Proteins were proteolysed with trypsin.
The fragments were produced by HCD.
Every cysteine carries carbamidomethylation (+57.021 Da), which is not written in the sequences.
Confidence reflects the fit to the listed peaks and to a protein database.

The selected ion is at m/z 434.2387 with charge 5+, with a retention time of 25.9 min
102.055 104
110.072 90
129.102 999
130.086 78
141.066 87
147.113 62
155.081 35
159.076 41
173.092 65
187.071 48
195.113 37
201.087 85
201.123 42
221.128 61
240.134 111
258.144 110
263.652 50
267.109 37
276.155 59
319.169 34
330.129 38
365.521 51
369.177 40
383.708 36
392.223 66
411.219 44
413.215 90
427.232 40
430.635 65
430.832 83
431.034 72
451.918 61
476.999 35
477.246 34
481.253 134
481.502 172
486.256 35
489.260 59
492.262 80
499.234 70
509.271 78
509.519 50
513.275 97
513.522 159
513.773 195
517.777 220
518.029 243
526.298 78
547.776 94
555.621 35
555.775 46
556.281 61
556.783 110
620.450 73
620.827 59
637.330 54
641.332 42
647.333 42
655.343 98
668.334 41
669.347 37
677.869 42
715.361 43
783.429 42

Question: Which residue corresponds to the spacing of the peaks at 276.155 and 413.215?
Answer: They sit 137.060 apart, and that matches histidine (H) (residue mass 137.059).

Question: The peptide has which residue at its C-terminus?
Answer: It is lysine (K).

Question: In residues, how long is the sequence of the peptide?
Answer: The peptide has 18 residues.

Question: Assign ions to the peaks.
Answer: 102.055 -> imm E; 110.072 -> imm H; 129.102 -> y1-18; 130.086 -> y1-17; 147.113 -> y1; 258.144 -> y2-18; 263.652 -> y4^2; 276.155 -> y2; 319.169 -> y5-18^2; 330.129 -> internal EAE; 383.708 -> y6-17^2; 392.223 -> y6^2; 413.215 -> y3; 430.635 -> p-18^5; 430.832 -> p-17^5; 431.034 -> p-17^5+i; 451.918 -> y11^3; 492.262 -> y8^2; 509.271 -> y4-17; 526.298 -> y4; 547.776 -> y9-18^2; 556.783 -> y9^2; 620.827 -> y10^2; 637.330 -> y5-18; 647.333 -> y16^3; 655.343 -> y5; 783.429 -> y6

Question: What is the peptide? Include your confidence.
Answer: VKEKEAELKEAEKELHEK
Reliability: 0.99

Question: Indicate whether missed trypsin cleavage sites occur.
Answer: Yes: after K2, K4, K9 and K13 (4 in all).

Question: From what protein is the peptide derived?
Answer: Septin-6 (SEPTIN6, Q14141), residues 350 to 367 (not unique: other genes encoding it, 1).

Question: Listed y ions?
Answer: y1, y2, y3, y4, y5, y6, y8, y9, y10, y11 and y16.

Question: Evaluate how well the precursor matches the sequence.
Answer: The calculated m/z equals 434.2379; accordingly, the error equals +1.8 ppm.